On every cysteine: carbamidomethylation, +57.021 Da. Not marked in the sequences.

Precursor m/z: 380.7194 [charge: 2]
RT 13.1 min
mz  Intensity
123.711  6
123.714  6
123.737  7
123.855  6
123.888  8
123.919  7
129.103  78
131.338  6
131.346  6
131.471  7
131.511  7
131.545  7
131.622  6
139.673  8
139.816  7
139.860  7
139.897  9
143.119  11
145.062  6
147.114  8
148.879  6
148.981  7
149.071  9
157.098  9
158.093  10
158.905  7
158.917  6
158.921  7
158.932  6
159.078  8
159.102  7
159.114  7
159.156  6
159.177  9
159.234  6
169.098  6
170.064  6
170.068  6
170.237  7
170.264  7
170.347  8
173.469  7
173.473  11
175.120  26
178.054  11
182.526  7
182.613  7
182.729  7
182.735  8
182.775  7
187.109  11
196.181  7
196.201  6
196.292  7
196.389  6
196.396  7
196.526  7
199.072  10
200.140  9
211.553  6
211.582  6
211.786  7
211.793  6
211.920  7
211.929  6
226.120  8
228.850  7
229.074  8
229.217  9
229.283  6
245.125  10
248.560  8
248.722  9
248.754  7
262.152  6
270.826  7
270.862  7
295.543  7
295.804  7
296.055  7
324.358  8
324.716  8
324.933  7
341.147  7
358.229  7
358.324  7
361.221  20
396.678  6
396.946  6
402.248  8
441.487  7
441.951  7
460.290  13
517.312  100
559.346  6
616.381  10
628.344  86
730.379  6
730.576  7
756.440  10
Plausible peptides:
#1 GSVGVVSR (0.99)
Modified residues: none; Chemical formula: C31H57N11O11; Calculated mass: 759.4239 Da; Precursor error: +0.5 ppm; Share of listed intensity explained: 21%; Backbone bonds with an ion: 6 of 7; Organism: Kuenenia stuttgartiensis; Neutral mass: 759.424 Da; Order not shown by the fragments: G1-S2
Peak annotations: b2 = 145.06 | y1-NH3 = 158.09 | y1 = 175.12 | b3-H2O = 226.12 | y2-NH3 = 245.13 | y2 = 262.15 | y3 = 361.22 | y4 = 460.29 | y5 = 517.31 | y6 = 616.38

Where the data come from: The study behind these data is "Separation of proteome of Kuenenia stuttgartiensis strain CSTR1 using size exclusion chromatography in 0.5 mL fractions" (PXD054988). This sample is of Candidatus Kuenenia stuttgartensis origin. French press lysis, SEC (Superdex 200, 100 mM ammonium bicarbonate), GAPDH internal standard, DTT/IAA, trypsin digestion, C18 desalting, nano-LC-MS/MS on Orbitrap Fusion, 60 min gradient. Conditions of this sample: run type: fraction series; strain: CSTR1; material: cell extract; extract: size exclusion fraction F17 (0.5 mL); fraction: F17. The protease here was trypsin. Tandem mass spectra were obtained on Orbitrap Fusion by means of HCD fragmentation.